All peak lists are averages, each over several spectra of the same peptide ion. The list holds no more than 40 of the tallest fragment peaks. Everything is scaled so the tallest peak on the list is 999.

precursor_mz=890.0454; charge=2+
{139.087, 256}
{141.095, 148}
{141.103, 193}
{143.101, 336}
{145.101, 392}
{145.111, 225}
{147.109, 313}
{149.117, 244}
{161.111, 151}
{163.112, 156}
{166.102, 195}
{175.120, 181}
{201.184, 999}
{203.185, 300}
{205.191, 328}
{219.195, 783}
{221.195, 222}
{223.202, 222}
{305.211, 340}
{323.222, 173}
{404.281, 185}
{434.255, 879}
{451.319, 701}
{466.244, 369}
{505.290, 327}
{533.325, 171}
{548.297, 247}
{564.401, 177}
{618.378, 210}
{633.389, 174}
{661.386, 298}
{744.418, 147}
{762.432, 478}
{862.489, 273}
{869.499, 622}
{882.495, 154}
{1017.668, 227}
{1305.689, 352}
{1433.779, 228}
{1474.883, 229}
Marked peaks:
m/z 305.211: cleaved tag
m/z 434.255: b1
m/z 451.319: y1
m/z 548.297: b3
m/z 564.401: y2
m/z 633.389: a4
m/z 661.386: b4
m/z 744.418: b5-18
m/z 762.432: b5
m/z 1017.668: y7
Candidate sequences:
1. (+304.21)-EGGLTPSLGVLK(+304.21) | 99%
PTMs: an iTRAQ 8-plex tag on the N-terminus and an iTRAQ 8-plex tag on K12 | Molecular formula: C66[13C]14H139N19[15N]2O23 | Monoisotopic mass: 1778.0763 Da | Intensity explained: 29% | Bond coverage: 6 of 11 | Protein's organism: Escherichia coli

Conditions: The analysed material came from Escherichia coli. Fragmentation was carried out by HCD.